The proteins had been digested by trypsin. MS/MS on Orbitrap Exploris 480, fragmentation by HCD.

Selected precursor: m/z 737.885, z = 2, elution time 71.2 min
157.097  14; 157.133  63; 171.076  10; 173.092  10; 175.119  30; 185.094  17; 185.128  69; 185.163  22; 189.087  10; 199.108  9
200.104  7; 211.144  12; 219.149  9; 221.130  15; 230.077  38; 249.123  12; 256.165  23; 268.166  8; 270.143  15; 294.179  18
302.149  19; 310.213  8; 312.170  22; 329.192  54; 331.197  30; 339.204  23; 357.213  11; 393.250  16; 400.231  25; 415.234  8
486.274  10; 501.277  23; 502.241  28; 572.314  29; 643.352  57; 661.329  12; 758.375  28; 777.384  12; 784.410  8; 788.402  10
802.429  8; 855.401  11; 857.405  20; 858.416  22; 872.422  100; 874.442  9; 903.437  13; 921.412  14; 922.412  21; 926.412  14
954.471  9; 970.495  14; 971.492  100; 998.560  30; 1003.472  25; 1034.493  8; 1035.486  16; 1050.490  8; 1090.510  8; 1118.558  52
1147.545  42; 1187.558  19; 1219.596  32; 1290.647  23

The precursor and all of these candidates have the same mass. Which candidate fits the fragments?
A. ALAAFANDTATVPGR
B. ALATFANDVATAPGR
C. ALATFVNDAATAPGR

The answer is ALATFVNDAATAPGR, option C. Match counts for b and y ions: 6 for A, 12 for B and 15 for C.

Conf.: very strong
Marked peaks: a2 at 157.133; internal AT at 173.092; y1 at 175.119; b2 at 185.128; internal TF-CO at 221.130; internal ND at 230.077; internal TF at 249.123; b3 at 256.165; internal TAP at 270.143; y3-NH3 at 312.170; y3 at 329.192; b4-H2O at 339.204; b4 at 357.213; y4 at 400.231; b5-H2O at 486.274; y5 at 501.277; y6 at 572.314; y7 at 643.352; y8 at 758.375; y9-NH3 at 855.401; y9 at 872.422; y10-NH3 at 954.471; y10 at 971.492; y11 at 1118.558; y12 at 1219.596; y13 at 1290.647